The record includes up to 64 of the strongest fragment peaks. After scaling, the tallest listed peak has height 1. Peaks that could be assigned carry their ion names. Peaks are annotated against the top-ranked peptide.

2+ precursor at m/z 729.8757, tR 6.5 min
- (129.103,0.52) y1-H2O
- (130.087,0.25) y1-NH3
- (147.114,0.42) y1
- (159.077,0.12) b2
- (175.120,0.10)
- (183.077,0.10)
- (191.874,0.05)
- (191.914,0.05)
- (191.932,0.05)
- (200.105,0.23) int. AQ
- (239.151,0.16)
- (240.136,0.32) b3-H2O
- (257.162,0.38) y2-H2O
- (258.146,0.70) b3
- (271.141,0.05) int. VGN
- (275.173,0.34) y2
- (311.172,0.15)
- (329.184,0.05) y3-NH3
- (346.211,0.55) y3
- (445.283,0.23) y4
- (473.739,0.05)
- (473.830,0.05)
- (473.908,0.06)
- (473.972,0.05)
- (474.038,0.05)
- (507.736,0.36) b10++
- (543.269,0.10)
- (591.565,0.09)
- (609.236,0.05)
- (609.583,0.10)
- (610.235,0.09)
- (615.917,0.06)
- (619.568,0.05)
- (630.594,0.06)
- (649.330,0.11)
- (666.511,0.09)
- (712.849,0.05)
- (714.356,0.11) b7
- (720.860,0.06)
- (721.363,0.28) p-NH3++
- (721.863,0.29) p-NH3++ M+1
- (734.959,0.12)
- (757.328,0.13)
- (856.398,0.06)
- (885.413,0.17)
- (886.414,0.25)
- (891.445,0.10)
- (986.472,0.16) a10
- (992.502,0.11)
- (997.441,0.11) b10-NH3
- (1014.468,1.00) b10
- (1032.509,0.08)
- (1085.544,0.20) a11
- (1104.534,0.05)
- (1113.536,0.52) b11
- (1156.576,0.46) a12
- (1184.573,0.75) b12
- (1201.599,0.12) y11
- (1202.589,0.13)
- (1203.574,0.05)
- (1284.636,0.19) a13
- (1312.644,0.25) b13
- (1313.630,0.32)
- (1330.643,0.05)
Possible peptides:
  ASVGNREGNEVAQK, probability 99%
PTMs: none
Elemental formula: C58H99N21O23
Calculated monoisotopic mass: 1457.7223 Da
Error: +10.0 ppm
Intensity explained: 72%
From protein: Structure-specific endonuclease subunit SLX4 (SLX4, Q8IY92)
Taxon: Homo sapiens
Observed mass: 1457.737 Da

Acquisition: Sample: Homo sapiens. Digest: trypsin. Spectra from Q Exactive, fragmentation method HCD.